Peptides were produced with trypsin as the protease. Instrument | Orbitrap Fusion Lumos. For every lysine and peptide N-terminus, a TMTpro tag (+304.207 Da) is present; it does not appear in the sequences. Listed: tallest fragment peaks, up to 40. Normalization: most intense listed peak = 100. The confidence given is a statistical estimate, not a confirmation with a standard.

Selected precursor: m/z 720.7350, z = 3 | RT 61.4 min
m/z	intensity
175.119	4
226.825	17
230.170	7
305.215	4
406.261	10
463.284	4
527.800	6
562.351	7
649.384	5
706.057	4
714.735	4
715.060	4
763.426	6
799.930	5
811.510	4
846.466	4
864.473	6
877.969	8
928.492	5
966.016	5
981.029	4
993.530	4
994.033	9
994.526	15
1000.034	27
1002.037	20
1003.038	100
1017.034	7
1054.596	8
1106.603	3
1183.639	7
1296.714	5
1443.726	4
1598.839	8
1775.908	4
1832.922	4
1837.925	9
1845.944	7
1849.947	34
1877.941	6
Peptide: TGVSNTLENEFKGR (99%)
Modifications: only the fixed ones; Elemental formula: C81[13C]14H156N22[15N]4O30; Calculated mass: 2159.1832 Da; Mass error: -0.0 ppm; Share of listed intensity explained: 28%; Order taken from the database: N9-E10, F11-G13
Ion assignments: [(406.261, "b1"), (877.969, "y13++"), (1598.839, "y11"), (1054.596, "y6"), (1183.639, "y7"), (562.351, "b3"), (527.800, "y6++"), (864.473, "b6"), (763.426, "b5"), (1296.714, "y8"), (799.930, "y11++"), (649.384, "b4"), (463.284, "b2"), (811.510, "y4"), (715.060, "precursor-NH3+++"), (846.466, "b6-H2O"), (714.735, "precursor-H2O+++"), (305.215, "whole tag"), (175.119, "y1"), (1106.603, "b8")]